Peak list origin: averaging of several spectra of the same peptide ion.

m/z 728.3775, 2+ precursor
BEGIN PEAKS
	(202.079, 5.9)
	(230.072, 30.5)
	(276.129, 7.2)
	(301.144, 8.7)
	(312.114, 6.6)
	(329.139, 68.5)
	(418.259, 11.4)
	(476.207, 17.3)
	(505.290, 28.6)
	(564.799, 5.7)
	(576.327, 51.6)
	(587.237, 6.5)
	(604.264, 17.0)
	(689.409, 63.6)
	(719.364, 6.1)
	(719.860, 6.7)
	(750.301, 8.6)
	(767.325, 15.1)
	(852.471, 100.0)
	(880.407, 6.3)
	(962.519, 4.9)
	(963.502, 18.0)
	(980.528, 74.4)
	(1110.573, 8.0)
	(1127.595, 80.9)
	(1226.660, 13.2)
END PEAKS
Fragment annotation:
* 852.471 = y8
* 1127.595 = y10
* 980.528 = y9
* 329.139 = b3
* 689.409 = y7
* 576.327 = y6
* 230.072 = b2
* 505.290 = y5
* 963.502 = y9-17
* 476.207 = b4
* 604.264 = b5
* 767.325 = b6
* 1226.660 = y11
* 418.259 = y4
* 301.144 = a3
* 750.301 = b6-17
* 1110.573 = y10-17
* 276.129 = internal FQ
* 719.860 = prec-17^2
* 312.114 = b3-17
* 587.237 = b5-17
* 880.407 = b7
* 719.364 = prec-18^2
* 202.079 = a2
* 962.519 = y9-18
Likeliest peptide: NDVFQYLASSLAK (firm)
Mods: none
Protein: Elongation factor Ts, mitochondrial (EFTS, B4FHF0)
Protein's organism: Zea mays
Order not shown by the fragments: N1-D2, S10-K13

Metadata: This one is from Zea mays. MS2 fragmentation method: CID.